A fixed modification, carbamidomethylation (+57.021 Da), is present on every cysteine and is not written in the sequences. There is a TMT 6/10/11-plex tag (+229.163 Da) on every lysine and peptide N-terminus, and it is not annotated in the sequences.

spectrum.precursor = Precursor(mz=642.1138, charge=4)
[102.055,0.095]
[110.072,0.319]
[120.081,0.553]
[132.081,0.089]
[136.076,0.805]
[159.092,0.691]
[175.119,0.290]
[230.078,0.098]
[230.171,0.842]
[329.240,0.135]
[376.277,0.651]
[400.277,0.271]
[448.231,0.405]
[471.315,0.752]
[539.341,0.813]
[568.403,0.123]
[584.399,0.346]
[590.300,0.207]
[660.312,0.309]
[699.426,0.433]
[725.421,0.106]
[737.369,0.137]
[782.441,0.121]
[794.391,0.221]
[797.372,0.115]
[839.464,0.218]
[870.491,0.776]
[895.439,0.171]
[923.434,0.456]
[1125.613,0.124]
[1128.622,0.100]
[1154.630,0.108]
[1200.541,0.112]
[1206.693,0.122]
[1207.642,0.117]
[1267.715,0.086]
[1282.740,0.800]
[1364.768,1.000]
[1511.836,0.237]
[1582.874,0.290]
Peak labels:
mz,ion
175.119,y1 +R
448.231,y3 +SW
660.312,y5 +PD
797.372,y6 +H
1154.630,y7 +K
1267.715,y8 +L
1364.768,y9 +P
1511.836,y10 +F
1582.874,y11 +A
329.240,b1 +V
400.277,b2 +A
471.315,b3 +A
584.399,b4 +I
699.426,b5 +D
870.491,b7 +NG
230.078,internal-DN
568.403,internal-PLK
110.072,imm H
120.081,imm F
159.092,imm W
230.171,tag ion
Top candidate: VAAIDNGLAFPLKHPDSWR (confidence 99%)
Modifications: only the fixed ones
Elemental formula: C113[13C]8H187N29[15N]2O30
Calculated mass: 2564.4269 Da
Error: -0.3 ppm
Intensity explained: 60%
Protein match: Phosphatidylinositol 4-kinase type 2-alpha (PI4K2A, Q9BTU6)
Neutral mass: 2564.426 Da
Order not fixed by the main ion series: N6-G7, P15-D16, S17-W18

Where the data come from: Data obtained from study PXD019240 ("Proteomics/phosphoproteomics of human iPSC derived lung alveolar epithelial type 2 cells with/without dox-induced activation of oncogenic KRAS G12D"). Taxonomy: Homo sapiens. Experimental condition: strain: iPSC line with NKX2-1 GFP and SFTPC tdTomato reporters; material: iPSC-derived alveolar epithelial type 2 cells; genotype: doxycycline-inducible KRAS G12D in AAVS1; extract: whole proteome; tmt mix: doxycycline vs vehicle. Proteins were digested with trypsin. Tandem mass spectra were obtained on Q Exactive HF-X. These are deconvoluted peaks, so an ion of higher charge, the precursor included, can appear at its 1+ m/z.